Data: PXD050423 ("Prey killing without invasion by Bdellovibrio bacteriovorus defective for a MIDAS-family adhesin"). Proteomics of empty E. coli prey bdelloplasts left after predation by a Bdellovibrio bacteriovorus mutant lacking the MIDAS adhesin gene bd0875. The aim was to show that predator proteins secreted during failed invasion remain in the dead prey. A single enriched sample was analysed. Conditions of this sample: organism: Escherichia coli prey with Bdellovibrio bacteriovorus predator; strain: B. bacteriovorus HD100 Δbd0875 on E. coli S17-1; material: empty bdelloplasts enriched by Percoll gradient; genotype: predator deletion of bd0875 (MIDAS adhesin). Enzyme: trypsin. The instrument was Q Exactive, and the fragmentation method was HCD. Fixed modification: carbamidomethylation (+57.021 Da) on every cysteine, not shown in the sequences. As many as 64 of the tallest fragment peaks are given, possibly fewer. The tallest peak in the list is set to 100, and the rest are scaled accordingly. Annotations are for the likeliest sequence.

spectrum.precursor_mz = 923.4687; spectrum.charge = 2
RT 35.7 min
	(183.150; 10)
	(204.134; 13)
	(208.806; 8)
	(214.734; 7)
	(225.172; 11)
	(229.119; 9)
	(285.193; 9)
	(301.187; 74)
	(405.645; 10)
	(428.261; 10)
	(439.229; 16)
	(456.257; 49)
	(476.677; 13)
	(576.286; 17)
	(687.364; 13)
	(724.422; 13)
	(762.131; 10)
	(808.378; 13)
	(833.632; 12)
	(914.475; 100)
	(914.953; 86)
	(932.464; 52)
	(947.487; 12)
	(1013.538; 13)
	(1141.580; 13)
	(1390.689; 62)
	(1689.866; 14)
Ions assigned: {"y4": 576.286, "y7": 932.464, "y11": 1390.689, "b4": 456.257, "b8": 914.475, "b9": 1013.538, "b10": 1141.580, "b4-NH3": 439.229, "a4": 428.261, "p-NH3 2+": 914.953}
First choice: RLGEPVFDVQECQIR
Est. probability: 0.90
Modifications: only the fixed ones | Calculated mass: 1844.9203 Da | Mass error: +1.4 ppm | Intensity explained: 63% | Backbone bonds with an ion: 5 of 14 | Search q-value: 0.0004 | Precursor neutral mass: 1844.923 Da | Peptide ends: one end was not made by the enzyme